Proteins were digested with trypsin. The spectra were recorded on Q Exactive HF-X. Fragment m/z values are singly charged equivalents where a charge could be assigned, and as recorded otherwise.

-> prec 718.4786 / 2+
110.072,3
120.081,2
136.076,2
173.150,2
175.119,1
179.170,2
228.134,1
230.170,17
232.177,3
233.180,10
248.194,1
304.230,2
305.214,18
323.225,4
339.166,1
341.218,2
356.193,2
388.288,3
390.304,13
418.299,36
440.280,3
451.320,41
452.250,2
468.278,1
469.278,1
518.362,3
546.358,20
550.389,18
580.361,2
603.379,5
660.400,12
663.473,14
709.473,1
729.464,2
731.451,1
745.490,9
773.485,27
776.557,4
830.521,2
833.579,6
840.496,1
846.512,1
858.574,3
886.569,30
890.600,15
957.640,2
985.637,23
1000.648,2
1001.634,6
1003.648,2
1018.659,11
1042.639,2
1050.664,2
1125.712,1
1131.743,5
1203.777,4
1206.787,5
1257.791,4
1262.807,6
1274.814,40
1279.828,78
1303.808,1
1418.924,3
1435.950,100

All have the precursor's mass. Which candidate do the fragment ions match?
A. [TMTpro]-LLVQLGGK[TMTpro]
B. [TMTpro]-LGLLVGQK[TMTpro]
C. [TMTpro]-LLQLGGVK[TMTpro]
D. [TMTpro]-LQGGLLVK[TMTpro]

The answer is [TMTpro]-LQGGLLVK[TMTpro], option D. The b and y ions that match come to 4 for A, 4 for B, 6 for C and 14 for D.

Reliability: secure
Annotated peaks:
y1	451.320
y2	550.389
y3	663.473
y4	776.557
y5	833.579
y6	890.600
y7	1018.659
b1	418.299
b2	546.358
b3	603.379
b4	660.400
b5	773.485
b6	886.569
b7	985.637
y7-NH3	1001.634
a1	390.304
a2	518.362
a5	745.490
a6	858.574
a7	957.640
precursor-H2O 2+	709.473
precursor	1435.950
int GGL	228.134
int GGLL	341.218
int QGGL	356.193
cleaved tag	305.214